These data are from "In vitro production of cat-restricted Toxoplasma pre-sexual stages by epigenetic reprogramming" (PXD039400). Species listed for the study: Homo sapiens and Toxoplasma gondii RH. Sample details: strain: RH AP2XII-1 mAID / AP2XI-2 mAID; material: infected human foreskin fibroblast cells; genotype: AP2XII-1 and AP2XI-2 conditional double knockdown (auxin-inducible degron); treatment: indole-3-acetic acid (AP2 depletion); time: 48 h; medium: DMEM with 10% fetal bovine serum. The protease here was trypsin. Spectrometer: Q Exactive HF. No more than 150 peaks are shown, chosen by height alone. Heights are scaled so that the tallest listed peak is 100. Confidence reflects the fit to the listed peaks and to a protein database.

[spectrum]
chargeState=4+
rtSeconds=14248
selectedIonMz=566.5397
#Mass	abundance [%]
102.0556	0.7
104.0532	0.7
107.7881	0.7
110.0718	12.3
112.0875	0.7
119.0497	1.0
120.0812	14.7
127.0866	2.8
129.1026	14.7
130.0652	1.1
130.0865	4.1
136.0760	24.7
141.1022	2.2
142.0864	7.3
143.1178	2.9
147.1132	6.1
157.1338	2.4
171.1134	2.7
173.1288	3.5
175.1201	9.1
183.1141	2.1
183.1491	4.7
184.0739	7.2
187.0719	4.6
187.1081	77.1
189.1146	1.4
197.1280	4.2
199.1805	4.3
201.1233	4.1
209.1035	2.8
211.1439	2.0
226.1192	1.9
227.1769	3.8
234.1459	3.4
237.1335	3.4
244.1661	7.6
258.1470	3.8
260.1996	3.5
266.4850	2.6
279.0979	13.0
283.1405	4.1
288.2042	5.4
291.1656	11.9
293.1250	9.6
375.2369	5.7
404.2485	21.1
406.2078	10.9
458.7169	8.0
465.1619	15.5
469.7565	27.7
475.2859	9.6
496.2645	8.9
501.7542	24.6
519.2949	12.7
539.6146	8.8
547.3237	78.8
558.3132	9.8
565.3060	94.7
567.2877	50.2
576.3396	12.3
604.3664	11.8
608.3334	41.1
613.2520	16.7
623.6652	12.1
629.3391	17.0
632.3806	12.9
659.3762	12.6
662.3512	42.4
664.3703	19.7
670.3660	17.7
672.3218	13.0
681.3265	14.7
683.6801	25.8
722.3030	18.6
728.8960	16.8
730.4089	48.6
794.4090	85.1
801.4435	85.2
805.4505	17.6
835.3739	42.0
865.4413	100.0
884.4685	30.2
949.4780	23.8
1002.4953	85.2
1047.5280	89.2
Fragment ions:
  147.1132 y1 +K
  234.1459 y2 +S
  291.1656 y3 +G
  404.2485 y4 +L
  475.2859 y5 +A
  576.3396 y6 +T
  794.4090 y8 +AM(ox)
  865.4413 y9 +A
  1002.4953 y10 +H
  501.7542 y10(2+)
  664.3703 y13(2+) +LLV
  728.8960 y14(2+) +E
  629.3391 y18(3+)
  683.6801 y19(3+) +Y
  129.1026 y1-H2O
  130.0865 y1-NH3
  558.3132 y6-H2O
  730.4089 y8-CH4SO
  801.4435 y9-CH4SO
  469.7565 y10-CH4SO(2+)
  187.1081 a2
  465.1619 int(YDAD)
  102.0556 imm. E
  104.0532 imm. M
  110.0718 imm. H
  136.0760 imm. Y
ID: DVYDADKELLVHAAM(ox)TALGSK
Match probability: 99%
Alternatives: nothing close
Modified residues: oxidation on M15
Molecular formula: C98H159N25O34S
Calculated monoisotopic mass: 2262.1202 Da
Precursor error: +4.2 ppm
Explained intensity: 47%
Protein's organism: Toxoplasma gondii
Order taken from the database: D1-V2, D4-K7, L9-V11, A14-M15